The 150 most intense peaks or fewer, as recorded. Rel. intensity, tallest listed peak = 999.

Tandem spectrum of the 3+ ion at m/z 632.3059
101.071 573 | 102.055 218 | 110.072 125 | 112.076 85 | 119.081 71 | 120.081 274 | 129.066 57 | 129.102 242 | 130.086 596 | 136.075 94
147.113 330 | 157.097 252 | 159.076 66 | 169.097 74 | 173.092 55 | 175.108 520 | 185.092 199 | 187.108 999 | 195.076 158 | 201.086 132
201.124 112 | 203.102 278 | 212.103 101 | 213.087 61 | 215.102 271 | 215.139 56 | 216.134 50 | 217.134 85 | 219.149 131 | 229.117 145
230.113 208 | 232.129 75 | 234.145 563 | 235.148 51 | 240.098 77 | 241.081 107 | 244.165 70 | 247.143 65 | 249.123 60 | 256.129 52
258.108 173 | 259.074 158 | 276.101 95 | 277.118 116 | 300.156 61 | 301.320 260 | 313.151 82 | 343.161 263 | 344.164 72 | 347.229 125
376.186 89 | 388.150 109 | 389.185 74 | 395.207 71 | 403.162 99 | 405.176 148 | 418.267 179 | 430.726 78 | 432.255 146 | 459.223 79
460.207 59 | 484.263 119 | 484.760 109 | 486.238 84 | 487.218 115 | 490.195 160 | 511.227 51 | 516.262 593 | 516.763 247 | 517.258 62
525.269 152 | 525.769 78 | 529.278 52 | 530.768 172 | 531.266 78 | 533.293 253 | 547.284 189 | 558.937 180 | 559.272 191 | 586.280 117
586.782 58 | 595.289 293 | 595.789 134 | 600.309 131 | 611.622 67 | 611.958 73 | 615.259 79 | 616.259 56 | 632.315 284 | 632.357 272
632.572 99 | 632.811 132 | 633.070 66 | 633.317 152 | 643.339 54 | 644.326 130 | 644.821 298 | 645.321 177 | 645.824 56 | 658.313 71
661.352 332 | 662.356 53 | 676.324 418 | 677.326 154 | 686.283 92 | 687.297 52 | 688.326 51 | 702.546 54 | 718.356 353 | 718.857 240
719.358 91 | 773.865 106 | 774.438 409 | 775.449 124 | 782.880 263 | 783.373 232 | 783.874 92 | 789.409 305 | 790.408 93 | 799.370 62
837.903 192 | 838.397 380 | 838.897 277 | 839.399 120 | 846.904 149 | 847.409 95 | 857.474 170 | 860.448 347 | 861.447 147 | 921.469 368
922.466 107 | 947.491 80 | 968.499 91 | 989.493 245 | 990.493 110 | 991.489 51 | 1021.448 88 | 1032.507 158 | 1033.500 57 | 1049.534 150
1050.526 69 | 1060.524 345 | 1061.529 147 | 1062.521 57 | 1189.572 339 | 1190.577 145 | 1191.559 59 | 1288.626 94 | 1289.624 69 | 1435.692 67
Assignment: TTQEFVEAEAIEDREK
Confidence: very high
Mods: none | Elemental formula: C80H127N21O32 | Theoretical neutral mass: 1893.8956 Da | Share of listed intensity explained: 46% | Protein's organism: Mus musculus | Observed mass: 1893.896 Da | Order not shown by the fragments: R14-E15
Annotated peaks: y(1)-NH3 (130.086), immonium Q (101.071), a(2) (175.108), y(5) (676.324), y(14)-NH3²⁺ (838.397), y(12)²⁺ (718.356), y(7) (860.448), y(9) (1060.524), y(10) (1189.572), y(1) (147.113), y(6) (789.409), y(11)²⁺ (644.821), y(10)²⁺ (595.289), b(2) (203.102), y(14)-NH3²⁺ M+1 (838.897), immonium F (120.081), y(13)²⁺ (782.880), y(8) (989.493), y(1)-H2O (129.102), y(12)²⁺ M+1 (718.857), immonium E (102.055), b(2)-H2O (185.092), y(14)-H2O²⁺ (837.903), y(4) (547.284), y(11)²⁺ M+1 (645.321), y(9)²⁺ (530.768), y(5) M+1 (677.326), y(14)²⁺ (846.904), int QEF (405.176), y(9) M+1 (1061.529), y(7) M+1 (861.447), y(3) (432.255), y(10) M+1 (1190.577), y(10)²⁺ M+1 (595.789), y(14)-NH3²⁺ M+2 (839.399), y(10)-H2O²⁺ (586.280), y(8) M+1 (990.493), y(13)-H2O²⁺ (773.865), y(14)²⁺ M+1 (847.409), y(11) (1288.626), y(6) M+1 (790.408), y(12)²⁺ M+2 (719.358), int EFV (376.186), y(8)-H2O²⁺ (486.238), b(3)-H2O (313.151), y(7)²⁺ (430.726), y(9)²⁺ M+1 (531.266), y(5)-H2O (658.313), y(6)²⁺ (395.207), y(11) M+1 (1289.624), y(12) (1435.692), int VEA (300.156), b(4) (460.207), y(10)-H2O²⁺ M+1 (586.782), y(11)²⁺ M+2 (645.824), y(4)-H2O (529.278), y(8) M+2 (991.489), b(6)-H2O (688.326)
Apparently also in the isolation window: DVQM[+15.9949]LQDAISK, charge 2, m/z 632.31; its peaks: b(2) (215.102), y(2) (234.145), b(3) (343.161), y(3) (347.229), y(4) (418.267), b(4) (490.195), y(5) (533.293), y(6) (661.352), y(7) (774.438), y(8) (921.469), y(9) (1049.534)

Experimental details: The sample material stems from Mus musculus. Proteolytic enzyme: trypsin. Data were collected with HCD fragmentation on Q Exactive HF.